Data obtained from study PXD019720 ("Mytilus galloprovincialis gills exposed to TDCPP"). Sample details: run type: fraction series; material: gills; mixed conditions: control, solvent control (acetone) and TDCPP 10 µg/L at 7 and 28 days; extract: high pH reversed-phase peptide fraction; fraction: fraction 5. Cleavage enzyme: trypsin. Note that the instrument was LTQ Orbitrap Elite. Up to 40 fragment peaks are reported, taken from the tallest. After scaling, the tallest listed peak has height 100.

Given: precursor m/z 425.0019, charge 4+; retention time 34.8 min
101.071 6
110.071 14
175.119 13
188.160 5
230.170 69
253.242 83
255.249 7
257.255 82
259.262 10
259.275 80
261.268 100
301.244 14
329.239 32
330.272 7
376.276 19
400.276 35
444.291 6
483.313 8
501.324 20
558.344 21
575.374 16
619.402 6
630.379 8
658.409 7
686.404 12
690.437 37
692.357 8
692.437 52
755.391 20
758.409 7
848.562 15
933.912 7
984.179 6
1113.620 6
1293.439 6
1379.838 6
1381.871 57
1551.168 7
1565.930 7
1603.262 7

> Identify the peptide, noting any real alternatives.
(+229.16)-VATGQVAGHDRK(+229.16)
Posterior probability: 99%

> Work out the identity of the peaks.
{"immonium Q": 101.071, "immonium H": 110.071, "intact tag": 230.170, "a1": 301.244, "b1": 329.239, "y1": 376.276, "b2": 400.276, "b3-H2O": 483.313, "b3": 501.324, "b4": 558.344, "y3-NH3": 630.379, "a5": 658.409, "b5": 686.404}

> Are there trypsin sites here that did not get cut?
Yes, 1: after R11.